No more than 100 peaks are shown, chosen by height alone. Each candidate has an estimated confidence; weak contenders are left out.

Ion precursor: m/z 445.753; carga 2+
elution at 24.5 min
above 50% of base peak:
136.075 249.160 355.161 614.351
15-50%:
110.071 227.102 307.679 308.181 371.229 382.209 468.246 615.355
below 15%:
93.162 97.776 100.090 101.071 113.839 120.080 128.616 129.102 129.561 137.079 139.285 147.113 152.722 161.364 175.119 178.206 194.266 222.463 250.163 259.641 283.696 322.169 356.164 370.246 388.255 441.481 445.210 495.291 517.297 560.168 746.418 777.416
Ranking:
1. IYPEQLK [98%]
Formula: C42H67N9O12
Intensity explained: 76%
Protein match: Candidate deacetylase Carbohydrate esterase family 14 (Fjoh_2961, A5FFN5)
Location: 190-196
Species: Flavobacterium johnsoniae
Observed mass: 889.491 Da
Annotation:
m/z 147.113: y1
m/z 388.255: y3
m/z 517.297: y4
m/z 614.351: y5
m/z 307.679: y5^2
m/z 777.416: y6
m/z 129.102: y1-H2O
m/z 370.246: y3-H2O
m/z 371.229: y3-NH3
m/z 249.160: a2
m/z 227.102: internal PE
m/z 355.161: internal PEQ
m/z 468.246: internal PEQL
m/z 101.071: Q immonium
m/z 136.075: Y immonium
m/z 137.079: Y immonium+i
m/z 250.163: a2+i
m/z 308.181: y5^2+i
m/z 356.164: internal PEQ+i
m/z 615.355: y5+i

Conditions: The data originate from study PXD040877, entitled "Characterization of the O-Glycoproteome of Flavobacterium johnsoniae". Sample source (organism): Flavobacterium johnsoniae UW101. Conditions of this sample: strain: UW101; extract: SDS-PAGE gel bands, trypsin digest. Enzymatic digestion was performed using trypsin. The experiment used Orbitrap Fusion Lumos as its mass spectrometer.